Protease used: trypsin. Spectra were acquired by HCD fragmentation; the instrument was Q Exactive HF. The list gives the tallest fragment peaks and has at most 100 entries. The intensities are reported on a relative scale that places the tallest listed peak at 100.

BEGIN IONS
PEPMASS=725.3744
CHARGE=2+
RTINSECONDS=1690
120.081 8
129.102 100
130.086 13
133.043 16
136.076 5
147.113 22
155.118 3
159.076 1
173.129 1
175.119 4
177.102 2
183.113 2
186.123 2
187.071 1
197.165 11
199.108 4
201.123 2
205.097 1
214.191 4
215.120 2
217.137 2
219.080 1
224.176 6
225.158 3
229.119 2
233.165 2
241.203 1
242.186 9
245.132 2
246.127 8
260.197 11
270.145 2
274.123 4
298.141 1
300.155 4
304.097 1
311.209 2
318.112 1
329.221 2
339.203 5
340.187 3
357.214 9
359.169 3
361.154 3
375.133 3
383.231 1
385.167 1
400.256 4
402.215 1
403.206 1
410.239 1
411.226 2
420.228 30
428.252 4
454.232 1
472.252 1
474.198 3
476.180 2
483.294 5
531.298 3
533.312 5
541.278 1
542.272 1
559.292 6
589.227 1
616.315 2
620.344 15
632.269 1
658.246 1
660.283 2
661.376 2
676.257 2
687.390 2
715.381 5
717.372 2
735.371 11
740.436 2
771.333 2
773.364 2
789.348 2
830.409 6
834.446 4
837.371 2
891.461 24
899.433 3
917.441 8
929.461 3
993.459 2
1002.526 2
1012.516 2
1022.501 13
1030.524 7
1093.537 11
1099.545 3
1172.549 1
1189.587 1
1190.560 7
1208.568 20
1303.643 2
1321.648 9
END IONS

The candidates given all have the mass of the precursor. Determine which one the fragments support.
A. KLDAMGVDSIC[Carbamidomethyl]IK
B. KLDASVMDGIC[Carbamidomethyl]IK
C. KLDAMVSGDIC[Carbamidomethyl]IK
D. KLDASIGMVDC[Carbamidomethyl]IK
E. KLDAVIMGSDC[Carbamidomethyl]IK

The answer is A, KLDAMGVDSIC[Carbamidomethyl]IK.

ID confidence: 99%
Fragment annotation: y1-18 at 129.102 | y1-17 at 130.086 | imm(C(cam)) at 133.043 | y1 at 147.113 | internal DA-28 at 159.076 | internal SI-28 at 173.129 | internal SI-18 at 183.113 | internal DA at 187.071 | internal SI at 201.123 | a2 at 214.191 | b2-18 at 224.176 | b2-17 at 225.158 | internal LD at 229.119 | b2 at 242.186 | internal IC[Carbamidomethyl]-28 at 246.127 | y2 at 260.197 | internal IC[Carbamidomethyl] at 274.123 | internal LDA at 300.155 | internal DAM at 318.112 | a3 at 329.221 | b3-18 at 339.203 | b3-17 at 340.187 | b3 at 357.214 | internal SIC[Carbamidomethyl] at 361.154 | internal DAMG at 375.133 | a4 at 400.256 | y3-18 at 402.215 | y3-17 at 403.206 | b4-18 at 410.239 | b4-17 at 411.226 | y3 at 420.228 | b4 at 428.252 | internal DSIC[Carbamidomethyl] at 476.180 | a5 at 531.298 | y4 at 533.312 | b5-18 at 541.278 | b5 at 559.292 | b6 at 616.315 | y5 at 620.344 | a7 at 687.390 | b7 at 715.381 | y6 at 735.371 | b8 at 830.409 | y7 at 834.446 | y8 at 891.461 | b9-18 at 899.433 | b9 at 917.441 | a10 at 1002.526 | b10-18 at 1012.516 | y9 at 1022.501 | b10 at 1030.524 | y10 at 1093.537 | b11-18 at 1172.549 | b11 at 1190.560 | y11 at 1208.568 | b12 at 1303.643 | y12 at 1321.648